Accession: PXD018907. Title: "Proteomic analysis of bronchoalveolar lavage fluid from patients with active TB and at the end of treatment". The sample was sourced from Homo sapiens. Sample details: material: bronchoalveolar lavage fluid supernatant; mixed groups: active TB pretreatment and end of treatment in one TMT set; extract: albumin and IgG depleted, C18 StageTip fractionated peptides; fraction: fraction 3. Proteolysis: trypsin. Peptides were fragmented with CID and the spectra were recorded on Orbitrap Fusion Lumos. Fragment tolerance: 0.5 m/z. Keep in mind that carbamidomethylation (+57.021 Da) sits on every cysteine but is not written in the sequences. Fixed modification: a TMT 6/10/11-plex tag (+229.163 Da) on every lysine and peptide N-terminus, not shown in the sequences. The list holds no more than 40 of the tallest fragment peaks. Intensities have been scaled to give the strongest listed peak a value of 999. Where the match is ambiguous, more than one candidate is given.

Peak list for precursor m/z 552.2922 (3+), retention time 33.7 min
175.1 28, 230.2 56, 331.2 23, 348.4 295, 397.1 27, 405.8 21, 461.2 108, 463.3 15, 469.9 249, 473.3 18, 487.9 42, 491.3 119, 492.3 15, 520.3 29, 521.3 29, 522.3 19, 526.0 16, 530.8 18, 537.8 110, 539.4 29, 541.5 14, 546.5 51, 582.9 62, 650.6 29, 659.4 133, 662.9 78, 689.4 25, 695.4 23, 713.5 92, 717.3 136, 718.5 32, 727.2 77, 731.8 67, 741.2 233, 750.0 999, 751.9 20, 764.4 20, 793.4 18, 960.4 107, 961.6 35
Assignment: TCPEQDKYR [confident, 99%]
Modified residues: only the fixed ones
Chemical formula: C65[13C]8H117N17[15N]2O22S
Error: -0.2 ppm
Matched intensity: 50%
Cleavages seen: 7 of 8
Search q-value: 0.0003
Protein: Myeloperoxidase (MPO, P05164)
Location: 166-174
Organism: Homo sapiens
Neutral mass: 1653.855 Da
Order not fixed by the main ion series: P3-E4
Annotated peaks:
  175.1 y1
  331.2 b1
  348.4 y3^2
  405.8 y4^2
  461.2 y5-H2O^2 or y5-NH3^2
  469.9 y5^2
  491.3 b2
  492.3 b2 13C
  546.5 parent-H2O^3
  582.9 y7^2
  659.4 b7^2
  662.9 y8^2
  695.4 y3
  717.3 b4
  718.5 b4 13C
  741.2 b8^2
  960.4 b6
  961.6 b6 13C